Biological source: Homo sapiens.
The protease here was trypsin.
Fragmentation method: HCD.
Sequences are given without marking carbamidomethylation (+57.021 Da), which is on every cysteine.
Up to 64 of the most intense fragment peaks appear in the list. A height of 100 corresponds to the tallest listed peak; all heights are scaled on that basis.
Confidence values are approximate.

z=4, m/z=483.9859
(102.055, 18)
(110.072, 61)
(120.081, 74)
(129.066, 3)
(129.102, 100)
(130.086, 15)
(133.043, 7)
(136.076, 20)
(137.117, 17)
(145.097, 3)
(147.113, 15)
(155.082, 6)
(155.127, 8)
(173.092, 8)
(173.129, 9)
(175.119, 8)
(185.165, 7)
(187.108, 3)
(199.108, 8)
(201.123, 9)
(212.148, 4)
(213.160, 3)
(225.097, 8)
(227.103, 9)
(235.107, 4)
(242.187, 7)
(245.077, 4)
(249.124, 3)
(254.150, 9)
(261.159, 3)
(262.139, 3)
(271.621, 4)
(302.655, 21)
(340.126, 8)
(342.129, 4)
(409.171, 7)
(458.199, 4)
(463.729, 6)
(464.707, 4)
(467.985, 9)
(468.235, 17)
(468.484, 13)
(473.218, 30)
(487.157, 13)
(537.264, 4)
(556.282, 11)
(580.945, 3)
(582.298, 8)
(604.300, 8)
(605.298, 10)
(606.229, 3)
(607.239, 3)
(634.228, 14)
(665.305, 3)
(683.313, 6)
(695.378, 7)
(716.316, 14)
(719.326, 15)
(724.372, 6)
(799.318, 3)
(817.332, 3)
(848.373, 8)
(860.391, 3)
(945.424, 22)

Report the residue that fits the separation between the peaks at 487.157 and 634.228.
Measured gap 147.071 versus residue mass 147.068: a match to phenylalanine (F).

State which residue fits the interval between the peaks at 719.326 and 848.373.
Peak-to-peak difference 129.047; matches glutamate (E), residue mass 129.043.

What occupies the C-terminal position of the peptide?
Lysine, K.

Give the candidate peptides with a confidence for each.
{"HSDM[Oxidation]FLLKPEDGREDK": "secure, 99%"}

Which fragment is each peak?
147.113,y_1
262.139,y_2
604.300,y_5
302.655,y_5++
719.326,y_6
848.373,y_7
945.424,y_8
473.218,y_8++
537.264,y_9++
225.097,b_2
340.126,b_3
487.157,b_4
634.228,b_5
860.391,b_7
665.305,b_11++
129.102,y_1-H2O
130.086,y_1-NH3
464.707,y_8-NH3++
683.313,b_6-CH4SO
606.229,a_5
467.985,precursor-CH4SO++++
199.108,int PE-CO
227.103,int PE
242.187,int LK
245.077,int ED
261.159,int FL
342.129,int PED
458.199,int EDGR
102.055,E immonium
110.072,H immonium
120.081,F immonium
468.235,precursor-CH4SO++++ M+1
468.484,precursor-CH4SO++++ M+2

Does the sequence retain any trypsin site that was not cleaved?
1 missed, following R13.

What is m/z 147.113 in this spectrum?
The ion y_1 gives the peak at m/z 147.113; it corresponds to the last residue (K), charge 1+.

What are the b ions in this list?
b2, b3, b4, b5, b7 and b11.

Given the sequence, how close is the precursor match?
The error is +5.0 ppm, given a calculated m/z of 483.9835.